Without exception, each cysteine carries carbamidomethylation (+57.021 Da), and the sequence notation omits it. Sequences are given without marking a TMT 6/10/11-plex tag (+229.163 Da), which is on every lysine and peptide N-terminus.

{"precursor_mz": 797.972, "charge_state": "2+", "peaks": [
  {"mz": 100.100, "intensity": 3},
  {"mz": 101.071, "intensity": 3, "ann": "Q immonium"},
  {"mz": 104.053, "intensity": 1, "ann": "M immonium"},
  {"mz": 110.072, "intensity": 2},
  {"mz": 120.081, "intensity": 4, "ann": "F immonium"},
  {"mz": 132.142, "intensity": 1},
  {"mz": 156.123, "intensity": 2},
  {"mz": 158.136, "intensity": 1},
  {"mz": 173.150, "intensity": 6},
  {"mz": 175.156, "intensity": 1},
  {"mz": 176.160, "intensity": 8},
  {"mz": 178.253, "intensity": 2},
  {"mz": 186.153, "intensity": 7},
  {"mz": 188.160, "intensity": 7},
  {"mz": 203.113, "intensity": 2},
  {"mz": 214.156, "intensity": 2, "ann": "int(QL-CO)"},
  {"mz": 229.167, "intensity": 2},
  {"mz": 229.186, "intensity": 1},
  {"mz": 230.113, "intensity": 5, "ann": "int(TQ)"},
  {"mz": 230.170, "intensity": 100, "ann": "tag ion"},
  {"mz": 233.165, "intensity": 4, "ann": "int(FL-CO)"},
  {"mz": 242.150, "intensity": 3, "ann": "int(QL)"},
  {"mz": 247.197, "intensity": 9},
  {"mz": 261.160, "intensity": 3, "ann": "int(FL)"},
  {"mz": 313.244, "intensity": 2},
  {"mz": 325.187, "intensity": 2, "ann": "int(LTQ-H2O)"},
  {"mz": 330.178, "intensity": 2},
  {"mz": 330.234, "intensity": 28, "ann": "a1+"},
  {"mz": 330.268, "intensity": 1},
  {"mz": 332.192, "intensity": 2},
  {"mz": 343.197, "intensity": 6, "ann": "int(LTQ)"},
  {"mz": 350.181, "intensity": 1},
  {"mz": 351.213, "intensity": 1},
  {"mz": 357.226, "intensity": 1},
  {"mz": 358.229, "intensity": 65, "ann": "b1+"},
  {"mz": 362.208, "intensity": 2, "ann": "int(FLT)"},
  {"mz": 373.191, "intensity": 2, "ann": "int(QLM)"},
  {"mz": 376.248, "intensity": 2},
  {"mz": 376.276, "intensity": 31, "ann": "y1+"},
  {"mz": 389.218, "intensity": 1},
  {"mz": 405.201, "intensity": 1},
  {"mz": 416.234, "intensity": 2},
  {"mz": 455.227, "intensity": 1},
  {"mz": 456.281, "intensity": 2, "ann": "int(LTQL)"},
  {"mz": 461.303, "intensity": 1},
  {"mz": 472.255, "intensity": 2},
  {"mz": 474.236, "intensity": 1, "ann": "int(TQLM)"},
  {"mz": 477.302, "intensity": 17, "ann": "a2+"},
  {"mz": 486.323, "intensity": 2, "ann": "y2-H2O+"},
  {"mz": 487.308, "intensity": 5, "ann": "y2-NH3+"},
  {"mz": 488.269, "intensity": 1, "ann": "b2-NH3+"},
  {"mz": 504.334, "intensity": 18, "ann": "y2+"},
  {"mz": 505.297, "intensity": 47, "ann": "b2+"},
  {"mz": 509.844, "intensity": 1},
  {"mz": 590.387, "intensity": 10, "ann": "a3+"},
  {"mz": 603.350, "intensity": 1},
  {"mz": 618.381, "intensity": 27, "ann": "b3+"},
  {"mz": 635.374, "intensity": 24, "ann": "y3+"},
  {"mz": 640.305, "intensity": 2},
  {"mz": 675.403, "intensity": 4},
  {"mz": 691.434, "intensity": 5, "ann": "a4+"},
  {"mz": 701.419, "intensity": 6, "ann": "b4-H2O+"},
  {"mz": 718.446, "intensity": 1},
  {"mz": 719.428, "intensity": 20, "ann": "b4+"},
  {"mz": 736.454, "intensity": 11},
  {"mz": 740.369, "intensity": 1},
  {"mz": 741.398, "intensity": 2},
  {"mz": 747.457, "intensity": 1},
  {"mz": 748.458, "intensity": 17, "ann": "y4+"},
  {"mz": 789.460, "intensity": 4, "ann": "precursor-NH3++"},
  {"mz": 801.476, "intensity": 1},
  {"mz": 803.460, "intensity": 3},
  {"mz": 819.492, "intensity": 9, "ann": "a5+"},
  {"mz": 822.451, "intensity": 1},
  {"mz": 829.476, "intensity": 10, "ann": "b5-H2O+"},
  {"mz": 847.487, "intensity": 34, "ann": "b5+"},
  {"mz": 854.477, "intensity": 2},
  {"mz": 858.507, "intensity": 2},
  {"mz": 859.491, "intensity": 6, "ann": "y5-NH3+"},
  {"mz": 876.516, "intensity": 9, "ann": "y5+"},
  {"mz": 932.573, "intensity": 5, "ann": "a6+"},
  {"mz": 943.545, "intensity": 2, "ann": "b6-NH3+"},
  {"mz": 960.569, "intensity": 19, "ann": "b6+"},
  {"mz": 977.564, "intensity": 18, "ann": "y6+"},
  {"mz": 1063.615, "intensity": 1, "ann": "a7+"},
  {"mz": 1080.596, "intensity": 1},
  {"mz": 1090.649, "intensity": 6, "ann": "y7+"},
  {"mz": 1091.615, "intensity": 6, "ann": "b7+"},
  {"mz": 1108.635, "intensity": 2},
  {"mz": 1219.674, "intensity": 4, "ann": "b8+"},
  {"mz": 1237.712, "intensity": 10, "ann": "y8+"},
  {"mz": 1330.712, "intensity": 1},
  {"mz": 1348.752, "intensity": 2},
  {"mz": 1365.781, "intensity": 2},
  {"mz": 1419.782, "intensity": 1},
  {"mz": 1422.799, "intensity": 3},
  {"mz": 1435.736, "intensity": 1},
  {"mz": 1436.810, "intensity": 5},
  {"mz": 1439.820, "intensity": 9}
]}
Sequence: QFLTQLMQK (near certain, 99%)
Modifications: only the fixed ones
Molecular formula: C67[13C]8H125N15[15N]2O18S
Monoisotopic mass: 1593.9318 Da
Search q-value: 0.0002
Order taken from the database: none

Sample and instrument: Taxon: Homo sapiens. Recorded for this sample: material: secretome (cell culture supernatant). Protein digestion was performed with trypsin. Data were collected on Q Exactive.